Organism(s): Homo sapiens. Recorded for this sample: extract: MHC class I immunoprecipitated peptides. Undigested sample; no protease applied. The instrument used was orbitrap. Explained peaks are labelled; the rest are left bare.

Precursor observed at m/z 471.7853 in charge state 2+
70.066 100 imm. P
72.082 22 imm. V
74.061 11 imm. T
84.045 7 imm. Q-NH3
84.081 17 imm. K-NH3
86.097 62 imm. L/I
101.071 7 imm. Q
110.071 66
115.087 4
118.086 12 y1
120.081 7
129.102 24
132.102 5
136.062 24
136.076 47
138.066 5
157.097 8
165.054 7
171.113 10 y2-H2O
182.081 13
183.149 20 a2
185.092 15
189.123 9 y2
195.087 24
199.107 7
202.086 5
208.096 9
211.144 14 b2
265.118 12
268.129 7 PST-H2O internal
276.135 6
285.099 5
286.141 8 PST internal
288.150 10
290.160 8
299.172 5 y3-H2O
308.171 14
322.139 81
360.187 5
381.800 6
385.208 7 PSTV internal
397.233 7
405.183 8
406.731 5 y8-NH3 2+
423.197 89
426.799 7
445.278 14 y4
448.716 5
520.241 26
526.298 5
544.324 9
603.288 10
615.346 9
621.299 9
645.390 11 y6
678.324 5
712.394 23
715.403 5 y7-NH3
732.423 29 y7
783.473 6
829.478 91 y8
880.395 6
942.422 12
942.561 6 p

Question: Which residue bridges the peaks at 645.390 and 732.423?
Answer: Spacing 87.033 -> serine (S), residue mass 87.032.

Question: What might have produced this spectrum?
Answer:
* LPSTVKQAV: 0.99

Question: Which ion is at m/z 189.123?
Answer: It is y2 at m/z 189.123: the last 2 residues (AV), charge 1+.

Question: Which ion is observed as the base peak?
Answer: m/z 70.066 corresponds to imm. P, i.e. the immonium ion of proline.